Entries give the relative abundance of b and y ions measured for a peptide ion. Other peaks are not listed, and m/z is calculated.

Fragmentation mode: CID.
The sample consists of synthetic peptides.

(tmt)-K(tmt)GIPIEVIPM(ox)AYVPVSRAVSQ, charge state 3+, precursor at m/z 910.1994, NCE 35
379.270 <5> b3 2+
484.339 <6> b5 2+
548.860 <47> b6 2+
560.315 <2> y5
587.428 <2> b1
588.822 <1> y11 2+
598.394 <92> b7 2+
644.450 <1> b2
647.347 <2> y6
654.936 <100> b8 2+
703.463 <4> b9 2+
710.866 <45> y13 2+
746.416 <3> y7
757.534 <10> b3
767.408 <4> y14 2+
776.980 <4> b10 2+
812.499 <12> b11 2+
816.943 <2> y15 2+
843.468 <55> y8
854.586 <2> b4
881.464 <5> y16 2+
894.031 <5> b12 2+
942.537 <13> y9
943.565 <25> b13 2+
967.670 <3> b5
992.091 <1> b14 2+
1041.625 <1> b15 2+
1071.585 <1> y20 2+
1085.141 <1> b16 2+
1096.713 <6> b6
1105.600 <11> y10
1163.192 <1> b17 2+
1176.637 <7> y11
1195.781 <11> b7
1198.711 <2> b18 2+
1248.245 <4> b19 2+
1291.761 <3> b20 2+
1308.865 <57> b8
1323.673 <2> y12
1420.725 <48> y13
1533.809 <2> y14

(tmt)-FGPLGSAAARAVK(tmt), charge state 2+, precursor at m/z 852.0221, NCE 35
376.276 <75> y1
377.239 <58> b1
434.260 <29> b2
458.301 <1> y7 2+
475.344 <73> y2
501.816 <4> y8 2+
530.327 <14> y9 2+
531.313 <5> b3
546.381 <23> y3
579.335 <26> b10 2+
586.869 <7> y10 2+
614.854 <11> b11 2+
635.396 <25> y11 2+
644.397 <23> b4
663.906 <74> y12 2+
664.388 <14> b12 2+
701.418 <23> b5
702.482 <23> y4
773.519 <78> y5
788.450 <41> b6
844.557 <18> y6
859.488 <8> b7
915.594 <22> y7
930.525 <18> b8
1001.562 <22> b9
1002.626 <22> y8
1059.647 <49> y9
1157.663 <16> b10
1172.731 <8> y10
1228.700 <74> b11
1269.784 <52> y11
1326.806 <100> y12
1327.768 <71> b12

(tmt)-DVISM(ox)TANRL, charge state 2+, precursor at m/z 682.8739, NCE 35
345.197 <71> b1
402.246 <6> y3
444.266 <49> b2
473.283 <23> y4
557.350 <74> b3
574.331 <29> y5
617.327 <100> b9 2+
644.382 <23> b4
721.366 <6> y6
791.417 <14> b5
808.398 <29> y7
892.465 <14> b6
921.482 <29> y8
963.502 <17> b7
1020.551 <37> y9
1077.545 <6> b8

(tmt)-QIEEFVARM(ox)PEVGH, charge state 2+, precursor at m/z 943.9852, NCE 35
471.313 <2> b2
538.262 <1> y5
600.355 <1> b3
729.398 <2> b4
788.406 <2> b11 2+
837.940 <4> b12 2+
866.451 <11> b13 2+
876.466 <2> b5
912.436 <100> y8
975.535 <1> b6
1046.572 <1> b7
1202.673 <1> b8
1731.894 <1> b13

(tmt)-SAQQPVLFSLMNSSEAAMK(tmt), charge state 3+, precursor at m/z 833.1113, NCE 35
376.276 <2> y1
476.752 <5> y7 2+
507.316 <2> y2
699.352 <100> y11 2+

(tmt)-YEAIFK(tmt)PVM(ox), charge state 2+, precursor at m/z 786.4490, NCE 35
362.174 <6> y3
393.234 <6> b1
522.276 <18> b2
593.313 <14> b3
605.865 <100> b6 2+
654.392 <5> b7 2+
703.926 <78> b8 2+
706.397 <21> b4
719.432 <8> y4
853.466 <13> b5
866.501 <12> y5
979.585 <5> y6
1050.622 <9> y7
1179.665 <5> y8
1210.724 <20> b6

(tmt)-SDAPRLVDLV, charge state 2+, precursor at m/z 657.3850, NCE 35
231.170 <1> y2
317.202 <9> b1
357.729 <3> y6 2+
432.229 <100> b2
484.790 <6> b7 2+
503.266 <35> b3
600.319 <4> b4
714.451 <14> y6
811.504 <28> y7
882.541 <84> y8
997.568 <9> y9

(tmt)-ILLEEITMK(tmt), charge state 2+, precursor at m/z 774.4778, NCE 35
343.254 <55> b1
376.276 <36> y1
456.338 <73> b2
507.316 <34> y2
569.422 <55> b3
608.364 <81> y3
698.465 <65> b4
721.448 <67> y4
827.508 <97> b5
850.491 <68> y5
940.592 <63> b6
979.533 <89> y6
1041.639 <33> b7
1092.617 <79> y7
1172.680 <7> b8
1205.701 <100> y8

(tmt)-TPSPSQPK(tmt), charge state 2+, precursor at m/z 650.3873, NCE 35
331.218 <40> b1
376.276 <4> y1
393.240 <8> y5 2+
473.328 <52> y2
485.282 <7> y7 2+
515.303 <11> b3
601.387 <3> y3
688.419 <2> y4
699.387 <4> b5
785.472 <25> y5
827.446 <24> b6
872.504 <5> y6
969.557 <100> y7

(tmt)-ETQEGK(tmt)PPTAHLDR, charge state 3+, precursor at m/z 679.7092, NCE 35
290.146 <1> y2
359.213 <6> b1
403.230 <1> y3
405.217 <2> y7 2+
453.743 <6> y8 2+
460.260 <3> b2
540.289 <4> y4
566.324 <68> b6 2+
588.319 <4> b3
611.326 <3> y5
614.851 <4> b7 2+
632.372 <3> y9 2+
660.883 <38> y10 2+
663.377 <2> b8 2+
712.374 <2> y6
713.901 <9> b9 2+
717.362 <16> b4
725.404 <4> y11 2+
749.419 <14> b10 2+
774.383 <3> b5
789.433 <4> y12 2+
809.426 <7> y7
817.949 <11> b11 2+
839.957 <15> y13 2+
874.491 <6> b12 2+
906.479 <35> y8
932.004 <100> b13 2+
1131.641 <8> b6

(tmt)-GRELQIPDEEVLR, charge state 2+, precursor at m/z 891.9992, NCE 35
387.271 <11> y3
429.222 <1> y7 2+
443.293 <4> b2
512.311 <2> b7 2+
516.314 <15> y4
549.793 <2> y9 2+
569.825 <14> b8 2+
572.335 <5> b3
634.346 <5> b9 2+
645.357 <100> y5
670.856 <2> y11 2+
685.419 <3> b4
698.867 <8> b10 2+
748.907 <17> y12 2+
760.384 <5> y6
804.943 <12> b12 2+
813.478 <30> b5
857.436 <12> y7
926.562 <7> b6
970.520 <5> y8
1023.615 <2> b7
1098.579 <4> y9
1138.642 <91> b8
1211.663 <13> y10
1267.684 <15> b9
1340.706 <9> y11
1396.727 <15> b10
1495.795 <5> b11
1608.879 <17> b12

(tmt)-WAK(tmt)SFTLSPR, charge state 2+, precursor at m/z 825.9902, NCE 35
272.172 <9> y2
359.204 <10> y3
404.222 <1> y7 2+
416.250 <25> b1
472.288 <10> y4
487.287 <11> b2
539.826 <10> b5 2+
573.336 <10> y5
582.851 <7> y8 2+
590.350 <25> b6 2+
618.369 <21> y9 2+
646.892 <42> b7 2+
690.408 <100> b8 2+
720.404 <12> y6
738.934 <24> b9 2+
807.436 <39> y7
844.545 <18> b3
931.577 <11> b4
1078.645 <14> b5
1164.694 <18> y8
1179.693 <26> b6
1235.731 <50> y9
1292.777 <24> b7
1379.809 <31> b8
1476.861 <14> b9

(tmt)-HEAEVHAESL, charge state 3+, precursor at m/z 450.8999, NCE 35
132.102 <3> y1
184.118 <2> b1 2+
219.134 <16> y2
248.639 <12> b2 2+
284.158 <13> b3 2+
348.177 <7> y3
367.229 <13> b1
392.695 <4> y7 2+
398.214 <11> b5 2+
419.214 <4> y4
428.214 <6> y8 2+
466.743 <26> b6 2+
496.272 <3> b2
502.262 <12> b7 2+
556.273 <2> y5
566.783 <54> b8 2+
567.309 <47> b3
610.299 <100> b9 2+
655.341 <3> y6
696.351 <3> b4
784.384 <4> y7
795.420 <5> b5
855.421 <2> y8

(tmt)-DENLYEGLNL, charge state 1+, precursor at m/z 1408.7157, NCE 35
474.240 <18> b2
588.283 <55> b3
701.367 <84> b4
821.440 <2> y7
864.430 <75> b5
935.483 <2> y8
993.473 <100> b6
1050.494 <61> b7
1163.578 <45> b8
1277.621 <20> b9